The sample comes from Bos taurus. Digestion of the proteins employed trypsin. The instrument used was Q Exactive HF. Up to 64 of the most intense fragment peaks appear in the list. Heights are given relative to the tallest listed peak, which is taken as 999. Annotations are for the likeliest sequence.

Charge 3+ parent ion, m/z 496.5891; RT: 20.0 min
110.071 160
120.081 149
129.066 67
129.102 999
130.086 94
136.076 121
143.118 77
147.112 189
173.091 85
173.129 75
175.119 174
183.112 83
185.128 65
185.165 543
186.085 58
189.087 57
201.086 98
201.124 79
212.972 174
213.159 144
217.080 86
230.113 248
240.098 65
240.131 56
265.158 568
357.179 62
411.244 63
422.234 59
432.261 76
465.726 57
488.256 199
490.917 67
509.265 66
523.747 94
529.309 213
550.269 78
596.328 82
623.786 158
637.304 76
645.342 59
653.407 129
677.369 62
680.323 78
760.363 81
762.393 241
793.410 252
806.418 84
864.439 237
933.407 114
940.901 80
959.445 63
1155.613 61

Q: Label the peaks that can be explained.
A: 265.158 (y_4++); 529.309 (y_4); 175.119 (y_1); 623.786 (y_10++); 933.407 (y_7); 523.747 (y_8++); 680.323 (y_11++); 432.261 (y_3); 490.917 (parent-NH3+++); 959.445 (b_8)

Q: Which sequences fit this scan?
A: KIAELC[+71.0371]DDPKER [confident, 99%]

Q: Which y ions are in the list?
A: y1, y3, y4, y7, y8, y10 and y11.

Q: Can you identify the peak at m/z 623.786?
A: m/z 623.786 = y_10++; the last 10 residues (AELCDDPKER), charge 2+.

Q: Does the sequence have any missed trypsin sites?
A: 2 missed, following K1 and K10.